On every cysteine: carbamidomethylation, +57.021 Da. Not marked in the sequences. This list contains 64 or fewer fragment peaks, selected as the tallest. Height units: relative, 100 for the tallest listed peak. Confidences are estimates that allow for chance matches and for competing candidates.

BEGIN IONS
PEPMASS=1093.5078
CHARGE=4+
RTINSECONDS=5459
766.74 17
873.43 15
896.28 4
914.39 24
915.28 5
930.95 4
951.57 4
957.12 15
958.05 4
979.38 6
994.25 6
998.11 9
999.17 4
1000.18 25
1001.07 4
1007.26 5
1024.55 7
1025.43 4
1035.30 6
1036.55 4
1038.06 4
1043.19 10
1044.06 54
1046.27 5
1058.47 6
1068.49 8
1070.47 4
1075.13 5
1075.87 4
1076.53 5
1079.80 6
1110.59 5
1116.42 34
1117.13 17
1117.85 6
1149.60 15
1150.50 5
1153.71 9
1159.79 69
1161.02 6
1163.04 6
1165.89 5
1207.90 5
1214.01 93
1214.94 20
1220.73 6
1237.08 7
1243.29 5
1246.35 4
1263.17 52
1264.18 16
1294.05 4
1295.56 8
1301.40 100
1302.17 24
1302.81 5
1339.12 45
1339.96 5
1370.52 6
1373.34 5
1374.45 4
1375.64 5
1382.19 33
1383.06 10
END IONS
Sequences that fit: {"LNEIDFYEAFMEEPMTIPDKPN[+0.9840]SEEEIVSFVEEHRR": "75%", "LN[+0.9840]EIDFYEAFMEEPMTIPDKPNSEEEIVSFVEEHRR": "5%", "anything else": "20%"}
Precursor neutral mass: 4370.002 Da
Interpreted peaks (top candidate):
766.74 y19+++
873.43 y14++
914.39 y23+++
1000.18 y25+++
1024.55 b8+
1025.43 b8+ 13C
1044.06 y26+++
1149.60 y19++
1159.79 y29+++
1214.01 y30+++
1263.17 y31+++
1301.40 y32+++
1339.12 y33+++
1382.19 y34+++

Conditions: Peptides were generated by digestion with trypsin. Peptides were fragmented with CID. Fragment m/z values are accurate only to about 0.5.